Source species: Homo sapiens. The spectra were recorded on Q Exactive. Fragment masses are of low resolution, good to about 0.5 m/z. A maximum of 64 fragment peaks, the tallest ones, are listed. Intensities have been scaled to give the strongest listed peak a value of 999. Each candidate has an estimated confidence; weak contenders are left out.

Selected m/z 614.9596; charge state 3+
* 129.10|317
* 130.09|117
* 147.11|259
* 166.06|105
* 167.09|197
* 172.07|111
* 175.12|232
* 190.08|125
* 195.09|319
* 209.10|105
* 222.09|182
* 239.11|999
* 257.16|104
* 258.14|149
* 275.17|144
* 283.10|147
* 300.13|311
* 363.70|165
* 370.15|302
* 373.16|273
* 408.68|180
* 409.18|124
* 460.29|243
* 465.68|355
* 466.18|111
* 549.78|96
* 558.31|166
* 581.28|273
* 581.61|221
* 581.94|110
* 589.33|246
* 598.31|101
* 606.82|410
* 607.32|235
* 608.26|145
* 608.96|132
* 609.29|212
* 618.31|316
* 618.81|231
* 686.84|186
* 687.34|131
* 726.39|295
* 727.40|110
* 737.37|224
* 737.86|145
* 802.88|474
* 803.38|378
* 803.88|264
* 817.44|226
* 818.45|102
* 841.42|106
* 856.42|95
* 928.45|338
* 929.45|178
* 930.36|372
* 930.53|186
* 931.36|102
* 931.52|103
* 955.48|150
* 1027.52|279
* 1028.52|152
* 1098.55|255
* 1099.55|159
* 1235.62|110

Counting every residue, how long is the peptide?
Length: 15 residues.

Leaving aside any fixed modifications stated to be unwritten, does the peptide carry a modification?
Yes. To be listed: acetylation on the N-terminus, carbamidomethylation on C12 and phosphorylation on S13.

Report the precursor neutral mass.
That works out to 1841.857 Da: (m/z − 1.00728) × 3.

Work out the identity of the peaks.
{"175.12": "y1 +R", "817.44": "y6", "409.18": "y6^2+", "466.18": "y7^2+ +N", "258.14": "b2 +[Acetyl]-SQ", "726.39": "b6", "363.70": "b6^2+", "549.78": "b10^2+", "609.29": "prec-H2O^3+", "727.40": "b6 isotope", "818.45": "y6 isotope"}

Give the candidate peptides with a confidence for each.
[Acetyl]-SQLNKIVSNAMC[Carbamidomethyl]S[Phospho]LR
Confidence: probable, 95%

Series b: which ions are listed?
b2, b6 and b10.

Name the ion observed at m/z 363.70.
m/z 363.70, ion b6^2+, the first 6 residues (SQLNKI), charge 2+.

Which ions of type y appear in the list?
y1, y6 and y7.